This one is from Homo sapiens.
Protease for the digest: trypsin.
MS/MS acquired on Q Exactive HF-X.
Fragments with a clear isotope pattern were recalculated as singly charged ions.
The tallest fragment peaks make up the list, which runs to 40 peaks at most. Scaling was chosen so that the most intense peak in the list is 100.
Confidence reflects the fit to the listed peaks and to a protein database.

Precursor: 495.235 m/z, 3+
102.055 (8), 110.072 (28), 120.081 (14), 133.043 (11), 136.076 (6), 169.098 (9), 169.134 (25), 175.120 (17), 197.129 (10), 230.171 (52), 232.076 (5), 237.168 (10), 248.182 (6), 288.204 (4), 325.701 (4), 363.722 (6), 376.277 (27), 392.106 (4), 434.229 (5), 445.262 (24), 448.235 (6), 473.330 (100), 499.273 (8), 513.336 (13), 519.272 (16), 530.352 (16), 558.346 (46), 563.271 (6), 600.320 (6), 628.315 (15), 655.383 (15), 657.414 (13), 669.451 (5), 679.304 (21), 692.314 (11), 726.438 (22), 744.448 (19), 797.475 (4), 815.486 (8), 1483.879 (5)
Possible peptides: {"(+229.16)-M(+15.99)GEEIC(+57.02)AC(+57.02)IR": "90%"}
Intensity explained: 28%; Backbone bonds with an ion: 8 of 9; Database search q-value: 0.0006; From protein: Medium-chain acyl-CoA ligase ACSF2, mitochondrial (ACSF2, Q96CM8); Residues: 548-557; Measured neutral mass: 1482.683 Da; Stretches of unproven order: M1-G2
Peak identities:
m/z 175.120: y1 +R
m/z 288.204: y2 +I
m/z 448.235: y3 +C(+57.02)
m/z 519.272: y4 +A
m/z 679.304: y5 +C(+57.02)
m/z 434.229: b2 +(+229.16)-M(+15.99)G
m/z 563.271: b3 +E
m/z 692.314: b4 +E
m/z 499.273: b3-64
m/z 628.315: b4-64
m/z 102.055: imm(E)
m/z 133.043: imm(C(cam))
m/z 230.171: cleaved tag